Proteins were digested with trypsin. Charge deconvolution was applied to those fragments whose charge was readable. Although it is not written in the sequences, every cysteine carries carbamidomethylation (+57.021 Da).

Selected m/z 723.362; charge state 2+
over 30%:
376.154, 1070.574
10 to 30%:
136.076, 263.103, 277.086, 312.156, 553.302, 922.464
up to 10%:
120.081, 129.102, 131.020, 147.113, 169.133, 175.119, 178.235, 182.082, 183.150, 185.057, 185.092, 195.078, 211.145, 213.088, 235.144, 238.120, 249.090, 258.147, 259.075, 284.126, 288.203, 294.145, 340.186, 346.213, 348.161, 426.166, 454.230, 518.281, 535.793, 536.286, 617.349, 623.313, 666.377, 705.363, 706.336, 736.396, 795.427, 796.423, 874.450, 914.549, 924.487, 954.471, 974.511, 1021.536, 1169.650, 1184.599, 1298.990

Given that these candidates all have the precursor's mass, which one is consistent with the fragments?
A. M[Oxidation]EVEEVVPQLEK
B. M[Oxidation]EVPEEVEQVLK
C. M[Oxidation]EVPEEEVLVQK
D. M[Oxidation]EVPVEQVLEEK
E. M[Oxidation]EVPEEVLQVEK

Result: D, M[Oxidation]EVPVEQVLEEK.

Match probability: 99%
Assigned peaks: 147.11 y1; 518.28 y4; 617.35 y5; 874.45 y7; 1070.57 y9; 535.79 y9²⁺; 1169.65 y10; 277.09 b2; 376.15 b3; 129.10 y1-H2O; 258.15 y2-H2O; 213.09 b2-CH4SO; 259.08 b2-H2O; 312.16 b3-CH4SO; 249.09 a2; 348.16 a3; 454.23 int PVEQ; 553.30 int PVEQV